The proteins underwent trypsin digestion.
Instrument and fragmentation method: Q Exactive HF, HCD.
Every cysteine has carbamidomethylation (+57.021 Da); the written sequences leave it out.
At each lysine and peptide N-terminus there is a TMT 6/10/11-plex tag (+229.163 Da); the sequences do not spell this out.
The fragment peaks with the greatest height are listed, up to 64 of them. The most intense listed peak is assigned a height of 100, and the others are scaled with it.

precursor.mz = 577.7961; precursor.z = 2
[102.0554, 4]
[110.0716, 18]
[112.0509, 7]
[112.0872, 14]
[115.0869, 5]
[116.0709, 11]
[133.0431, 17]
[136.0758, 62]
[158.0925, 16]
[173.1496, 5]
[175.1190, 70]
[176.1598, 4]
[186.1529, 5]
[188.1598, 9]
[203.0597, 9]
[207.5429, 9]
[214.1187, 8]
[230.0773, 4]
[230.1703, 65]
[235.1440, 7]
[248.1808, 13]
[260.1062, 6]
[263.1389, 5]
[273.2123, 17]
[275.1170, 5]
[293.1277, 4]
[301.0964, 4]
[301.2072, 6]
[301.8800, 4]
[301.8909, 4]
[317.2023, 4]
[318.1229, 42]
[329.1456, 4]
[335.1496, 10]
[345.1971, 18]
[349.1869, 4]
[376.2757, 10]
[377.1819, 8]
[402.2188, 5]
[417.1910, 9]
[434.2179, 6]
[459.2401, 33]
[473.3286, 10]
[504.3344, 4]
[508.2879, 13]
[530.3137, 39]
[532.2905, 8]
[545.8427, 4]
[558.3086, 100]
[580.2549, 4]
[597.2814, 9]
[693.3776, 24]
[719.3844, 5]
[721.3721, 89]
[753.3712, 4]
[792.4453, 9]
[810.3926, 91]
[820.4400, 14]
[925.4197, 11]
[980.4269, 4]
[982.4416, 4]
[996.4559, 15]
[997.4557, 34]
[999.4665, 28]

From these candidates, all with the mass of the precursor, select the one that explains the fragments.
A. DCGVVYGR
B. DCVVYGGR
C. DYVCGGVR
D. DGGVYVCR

Answer: D
Matches among the b and y ions: 3 for A, 3 for B, 3 for C and 12 for D.

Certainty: 0.99
Annotated peaks: 112.0872 Imm-R-NH3; 133.0431 Imm-C(cam); 136.0758 Imm-Y; 158.0925 y1-NH3; 175.1190 y1; 214.1187 int(GGV); 230.1703 tag ion; 235.1440 int(VY-CO); 260.1062 int(VC); 263.1389 int(VY); 317.2023 a1; 318.1229 y2-NH3; 335.1496 y2; 345.1971 b1; 377.1819 int(GGVY); 402.2188 b2; 417.1910 y3-NH3; 434.2179 y3; 459.2401 b3; 530.3137 a4; 558.3086 b4; 580.2549 y4-NH3; 597.2814 y4; 693.3776 a5; 721.3721 b5; 753.3712 y6; 792.4453 a6; 810.3926 y7; 820.4400 b6